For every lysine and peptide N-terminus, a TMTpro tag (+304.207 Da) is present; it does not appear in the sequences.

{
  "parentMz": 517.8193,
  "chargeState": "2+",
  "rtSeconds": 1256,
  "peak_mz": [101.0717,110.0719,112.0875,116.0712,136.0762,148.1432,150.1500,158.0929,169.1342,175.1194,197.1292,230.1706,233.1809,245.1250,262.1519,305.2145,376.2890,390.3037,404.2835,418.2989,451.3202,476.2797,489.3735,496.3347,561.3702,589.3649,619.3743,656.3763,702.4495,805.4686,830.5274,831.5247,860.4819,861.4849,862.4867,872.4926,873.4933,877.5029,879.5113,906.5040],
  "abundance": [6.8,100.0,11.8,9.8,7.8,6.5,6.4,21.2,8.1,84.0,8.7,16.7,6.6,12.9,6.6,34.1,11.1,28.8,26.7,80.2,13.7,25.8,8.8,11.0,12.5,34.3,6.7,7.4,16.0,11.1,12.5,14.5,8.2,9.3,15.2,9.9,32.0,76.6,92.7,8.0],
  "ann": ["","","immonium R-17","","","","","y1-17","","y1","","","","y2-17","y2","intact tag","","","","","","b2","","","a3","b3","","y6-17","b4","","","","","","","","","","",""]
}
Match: GNILASR (very strong)
Chemical formula: C38[13C]7H80N12[15N]2O13; Monoisotopic mass: 1033.6205 Da; Matched intensity: 29%; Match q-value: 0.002

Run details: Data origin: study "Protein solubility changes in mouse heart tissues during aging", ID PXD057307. The sample analysed here came from Mus musculus. The sample: material: heart tissue; fraction: 40. The proteins underwent trypsin digestion. The instrument in this experiment was Q Exactive HF; ions were fragmented by HCD.